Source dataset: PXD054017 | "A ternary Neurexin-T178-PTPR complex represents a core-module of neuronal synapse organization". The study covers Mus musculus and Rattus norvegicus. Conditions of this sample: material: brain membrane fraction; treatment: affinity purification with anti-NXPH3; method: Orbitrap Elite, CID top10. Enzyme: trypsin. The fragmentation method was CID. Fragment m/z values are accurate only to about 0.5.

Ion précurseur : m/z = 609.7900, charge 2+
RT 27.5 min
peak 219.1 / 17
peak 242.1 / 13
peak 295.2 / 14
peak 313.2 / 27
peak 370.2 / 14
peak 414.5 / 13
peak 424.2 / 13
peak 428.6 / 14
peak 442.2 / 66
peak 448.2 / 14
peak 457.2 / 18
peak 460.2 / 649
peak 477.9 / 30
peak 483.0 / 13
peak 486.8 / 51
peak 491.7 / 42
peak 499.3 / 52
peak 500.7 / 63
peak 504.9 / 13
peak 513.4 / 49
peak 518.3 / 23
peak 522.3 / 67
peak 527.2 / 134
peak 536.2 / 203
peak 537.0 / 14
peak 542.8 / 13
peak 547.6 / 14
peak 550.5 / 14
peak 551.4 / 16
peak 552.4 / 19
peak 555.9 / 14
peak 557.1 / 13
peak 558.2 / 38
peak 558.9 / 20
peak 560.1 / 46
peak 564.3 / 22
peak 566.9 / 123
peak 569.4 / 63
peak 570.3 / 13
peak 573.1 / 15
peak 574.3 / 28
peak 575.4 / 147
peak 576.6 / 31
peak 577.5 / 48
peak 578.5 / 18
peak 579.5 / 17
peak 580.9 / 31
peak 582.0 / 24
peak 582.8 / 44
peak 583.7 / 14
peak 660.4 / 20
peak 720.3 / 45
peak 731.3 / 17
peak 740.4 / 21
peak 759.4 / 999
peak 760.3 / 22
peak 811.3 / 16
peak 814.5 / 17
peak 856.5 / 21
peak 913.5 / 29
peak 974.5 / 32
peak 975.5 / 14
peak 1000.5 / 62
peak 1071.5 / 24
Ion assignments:
y5	460.2
y7 +PY	720.3
b5	499.3
b7 +PY	759.4
b8 +P	856.5
b9 +G	913.5
b10 +S	1000.5
b11 +A	1071.5
b11^2	536.2
y5-H2O	442.2
b11-H2O^2	527.2
b7+i	760.3
Peptide: VGGREPYPGSAE
Est. probability: 99%
Modifications: none
Elemental formula: C52H79N15O19
Calculated mass: 1217.5677 Da
Precursor error: -1.8 ppm
Order not shown by the fragments: V1-E5, P6-Y7